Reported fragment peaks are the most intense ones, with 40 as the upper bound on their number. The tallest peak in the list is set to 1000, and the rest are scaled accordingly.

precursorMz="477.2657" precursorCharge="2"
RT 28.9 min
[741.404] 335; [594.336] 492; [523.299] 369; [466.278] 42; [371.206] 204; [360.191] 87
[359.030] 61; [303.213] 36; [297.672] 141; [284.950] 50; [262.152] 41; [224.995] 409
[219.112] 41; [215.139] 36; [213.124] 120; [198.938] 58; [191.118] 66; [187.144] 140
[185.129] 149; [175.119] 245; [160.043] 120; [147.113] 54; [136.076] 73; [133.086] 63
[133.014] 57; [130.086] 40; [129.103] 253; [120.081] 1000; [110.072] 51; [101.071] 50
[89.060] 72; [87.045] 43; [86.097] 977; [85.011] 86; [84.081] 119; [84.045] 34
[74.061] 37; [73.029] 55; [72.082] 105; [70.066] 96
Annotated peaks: 175.119 is y1+ +R, 303.213 is y2+ +K, 466.278 is y3+ +Y, 523.299 is y4+ +G, 262.152 is y4++, 594.336 is y5+ +A, 297.672 is y5++, 741.404 is y6+ +F, 371.206 is y6++, 213.124 is b2+ +(fo)-AI, 360.191 is b3+ +F, 185.129 is a2+, 191.118 is int. FA-CO, 219.112 is int. FA, 84.081 is imm. K-NH3, 86.097 is imm. L/I, 120.081 is imm. F, 136.076 is imm. Y
Suggested sequence: (fo)-AIFAGYKR [probable]
Modifications: formylation on the N-terminus
Elemental formula: C45H68N12O11
Precursor mass error: +4.0 ppm
From protein: Large ribosomal subunit protein eL33 (Rpl35a, O55142)
Location: 9-16
Protein's organism: Mus musculus
Precursor neutral mass: 952.517 Da
Order not fixed by the main ion series: A1-I2

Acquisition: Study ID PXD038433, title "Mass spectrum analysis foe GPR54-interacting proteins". This one is from Mus musculus. Conditions of this sample: strain: RAW264.7; material: macrophage cell line whole-cell lysate; time: 20 minutes; extract: anti-Gpr54 immunoprecipitation, on-bead tryptic digest. Digestion enzyme: trypsin. Measured on Q Exactive (HCD).